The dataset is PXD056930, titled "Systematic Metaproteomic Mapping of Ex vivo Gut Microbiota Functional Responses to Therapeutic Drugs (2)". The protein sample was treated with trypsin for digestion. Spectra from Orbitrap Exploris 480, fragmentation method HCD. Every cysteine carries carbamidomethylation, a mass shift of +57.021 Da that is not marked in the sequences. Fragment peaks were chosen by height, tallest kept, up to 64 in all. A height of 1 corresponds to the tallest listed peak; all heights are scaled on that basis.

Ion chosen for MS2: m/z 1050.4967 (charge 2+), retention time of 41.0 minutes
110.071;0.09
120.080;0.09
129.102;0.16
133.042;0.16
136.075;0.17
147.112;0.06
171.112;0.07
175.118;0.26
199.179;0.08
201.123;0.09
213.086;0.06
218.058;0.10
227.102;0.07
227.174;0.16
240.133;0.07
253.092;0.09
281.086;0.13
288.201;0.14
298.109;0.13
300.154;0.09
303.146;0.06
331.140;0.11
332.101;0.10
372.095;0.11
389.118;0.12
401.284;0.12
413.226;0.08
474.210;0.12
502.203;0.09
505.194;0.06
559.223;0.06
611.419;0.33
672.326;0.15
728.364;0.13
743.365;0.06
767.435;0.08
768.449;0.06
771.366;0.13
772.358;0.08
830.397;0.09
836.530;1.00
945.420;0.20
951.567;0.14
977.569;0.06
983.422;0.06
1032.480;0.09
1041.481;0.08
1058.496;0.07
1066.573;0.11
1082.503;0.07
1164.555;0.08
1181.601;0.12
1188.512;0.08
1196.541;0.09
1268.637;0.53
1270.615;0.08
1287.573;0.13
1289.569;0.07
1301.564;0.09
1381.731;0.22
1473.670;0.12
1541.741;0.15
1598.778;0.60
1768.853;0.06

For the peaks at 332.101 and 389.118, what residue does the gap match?
Observed 57.017, residue mass 57.021, matched to glycine (G).

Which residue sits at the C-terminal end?
R = arginine.

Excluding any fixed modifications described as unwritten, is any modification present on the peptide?
Negative.

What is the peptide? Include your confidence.
1) GNCGIGCISDDDPQPLLLR, confident, 98%

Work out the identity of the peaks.
133.042 immonium C(cam)
171.112 int. GI
175.118 y(1)
199.179 int. LL-CO
201.123 int. IS
213.086 int. DP
218.058 int. CG
227.174 int. LL
288.201 y(2)
331.140 int. CGI
332.101 b(3)
372.095 b(4)-NH3
389.118 b(4)
401.284 y(3)
474.210 a(5)
502.203 b(5)
559.223 b(6)
611.419 y(5)
771.366 y(13)++
836.530 y(7)
951.567 y(8)
1041.481 prec-H2O++
1066.573 y(9)
1181.601 y(10)
1268.637 y(11)
1381.731 y(12)
1541.741 y(13)
1598.778 y(14)
1768.853 y(16)

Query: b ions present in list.
b3, b4, b5 and b6.

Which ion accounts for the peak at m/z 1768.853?
You are looking at y(16) at m/z 1768.853, which corresponds to the last 16 residues (GIGCISDDDPQPLLLR), charge 1+.

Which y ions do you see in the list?
y1, y2, y3, y5, y7, y8, y9, y10, y11, y12, y13, y14 and y16.